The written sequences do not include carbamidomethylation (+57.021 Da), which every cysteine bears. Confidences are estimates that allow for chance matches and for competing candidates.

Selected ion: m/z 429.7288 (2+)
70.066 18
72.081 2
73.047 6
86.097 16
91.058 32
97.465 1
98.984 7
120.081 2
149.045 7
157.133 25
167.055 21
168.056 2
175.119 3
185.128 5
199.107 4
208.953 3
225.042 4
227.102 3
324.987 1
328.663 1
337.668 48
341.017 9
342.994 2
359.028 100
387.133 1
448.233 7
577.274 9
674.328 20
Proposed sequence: AIPECLR (0.98)
Mods: only the fixed ones
Elemental formula: C36H63N11O11S
Calculated monoisotopic mass: 857.4429 Da
Mass error: +0.1 ppm
Intensity explained: 45%
Bond coverage: 4 of 6
From protein: Endoribonuclease Dicer (DICER1, Q9UPY3)
Location: 752-758
Taxon: Homo sapiens
Measured neutral mass: 857.443 Da
Order not fixed by the main ion series: A1-I2, C5-L6
Fragment matches: immonium P at 70.066 | immonium L/I at 86.097 | a2 at 157.133 | y1 at 175.119 | b2 at 185.128 | int(PE-CO) at 199.107 | int(PE) at 227.102 | y5-H2O 2+ at 328.663 | y5 2+ at 337.668 | int(PEC) at 387.133 | y3 at 448.233 | y4 at 577.274 | y5 at 674.328

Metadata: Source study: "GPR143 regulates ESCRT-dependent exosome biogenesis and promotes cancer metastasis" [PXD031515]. The biological source of the sample is Homo sapiens. Mass spectrometer used: Q Exactive.